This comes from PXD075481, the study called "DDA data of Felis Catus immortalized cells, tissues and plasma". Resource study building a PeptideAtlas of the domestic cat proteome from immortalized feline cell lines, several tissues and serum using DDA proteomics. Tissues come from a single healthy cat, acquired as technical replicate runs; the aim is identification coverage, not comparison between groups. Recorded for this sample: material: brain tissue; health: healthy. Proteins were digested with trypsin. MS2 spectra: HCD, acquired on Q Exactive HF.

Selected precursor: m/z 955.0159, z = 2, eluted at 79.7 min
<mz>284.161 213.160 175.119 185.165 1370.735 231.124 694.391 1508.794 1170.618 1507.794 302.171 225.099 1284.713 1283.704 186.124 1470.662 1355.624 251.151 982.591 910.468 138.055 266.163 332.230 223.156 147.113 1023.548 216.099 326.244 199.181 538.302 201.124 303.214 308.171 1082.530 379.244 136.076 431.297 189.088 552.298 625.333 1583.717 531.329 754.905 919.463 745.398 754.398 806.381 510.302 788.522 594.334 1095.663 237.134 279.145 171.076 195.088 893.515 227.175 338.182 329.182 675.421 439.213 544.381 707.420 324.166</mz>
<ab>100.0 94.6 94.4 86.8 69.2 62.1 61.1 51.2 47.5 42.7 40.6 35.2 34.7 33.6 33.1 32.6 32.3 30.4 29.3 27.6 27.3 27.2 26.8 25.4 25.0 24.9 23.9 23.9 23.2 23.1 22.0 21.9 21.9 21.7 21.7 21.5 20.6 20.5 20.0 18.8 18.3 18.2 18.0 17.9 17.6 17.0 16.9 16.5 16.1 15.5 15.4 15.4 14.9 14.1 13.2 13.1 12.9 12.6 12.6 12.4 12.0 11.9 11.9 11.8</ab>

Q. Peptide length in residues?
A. The peptide is 16 residues long.

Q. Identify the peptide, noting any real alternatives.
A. VILLDGSEYIC(+57.02)DVEKR [0.90]

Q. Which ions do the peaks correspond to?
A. b2 = 213.160 | y1 = 175.119 | a2 = 185.165 | y12 = 1470.662 | y11 = 1355.624 | b3 = 326.244 | y2 = 303.214 | y8 = 1082.530 | imm(Y) = 136.076 | y4 = 531.329 | y7 = 919.463 | y6 = 806.381
Probably co-isolated: STLVHSLFLTDLYKDR, 2+, precursor 954.51. Ions: b2 = 189.088 | b3 = 302.171 | b5 = 538.302 | b6 = 625.333 | y5 = 694.391 | y7 = 910.468 | y8 = 1023.548 | y9 = 1170.618 | y10 = 1283.704 | y11 = 1370.735 | y12 = 1507.794